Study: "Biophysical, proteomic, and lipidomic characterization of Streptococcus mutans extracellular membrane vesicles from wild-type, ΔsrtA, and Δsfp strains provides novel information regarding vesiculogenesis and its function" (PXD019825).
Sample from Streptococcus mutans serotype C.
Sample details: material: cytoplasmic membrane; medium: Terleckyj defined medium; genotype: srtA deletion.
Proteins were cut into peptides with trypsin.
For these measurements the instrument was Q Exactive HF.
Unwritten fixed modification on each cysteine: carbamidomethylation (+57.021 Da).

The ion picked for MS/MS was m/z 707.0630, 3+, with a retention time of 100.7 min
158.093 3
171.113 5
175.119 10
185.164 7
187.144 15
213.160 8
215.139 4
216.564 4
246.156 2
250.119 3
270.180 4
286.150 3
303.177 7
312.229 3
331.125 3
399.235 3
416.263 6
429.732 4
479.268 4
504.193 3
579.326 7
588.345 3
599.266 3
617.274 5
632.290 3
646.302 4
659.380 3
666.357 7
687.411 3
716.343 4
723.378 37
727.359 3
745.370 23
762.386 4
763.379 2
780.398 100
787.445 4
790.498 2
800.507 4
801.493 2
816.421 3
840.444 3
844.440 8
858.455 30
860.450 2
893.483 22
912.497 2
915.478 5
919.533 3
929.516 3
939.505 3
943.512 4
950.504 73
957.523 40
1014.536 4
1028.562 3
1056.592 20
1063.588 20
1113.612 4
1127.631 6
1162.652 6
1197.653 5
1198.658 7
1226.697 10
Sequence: IKSDSDVLVVIGIGGSYLGAR - almost certain
Mods: none; Molecular formula: C94H159N25O30; Calculated mass: 2118.1685 Da; Precursor mass error: -0.6 ppm; Cleavages seen: 16 of 20; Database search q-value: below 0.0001; Protein match: Glucose-6-phosphate isomerase (pgi, A0A4P9D6M8); Position in protein: 70-90; Species: Streptococcus mutans; Residues the ladder does not order: I1-K2, S3-D6
Explained peaks: y8 (780.40), y10 (950.50), b9 (957.52), y7 (723.38), b8 (858.46), b7 (745.37), y9 (893.48), y11 (1063.59), b10 (1056.59), y1 (175.12), b12 (1226.70), internal VL (213.16), y5 (579.33), y6 (666.36), y3 (303.18), internal VL-CO (185.16), y12 (1162.65), y4 (416.26), internal IG (171.11), b6 (646.30), b9^2+ (479.27), internal VIG (270.18), y8-H2O (762.39), b8^2+ (429.73), y19^2+ (939.51), b7-H2O (727.36), y3-NH3 (286.15), y1-NH3 (158.09), internal VLV (312.23), y4-NH3 (399.24), b8-H2O (840.44), y8-NH3 (763.38), y2 (246.16)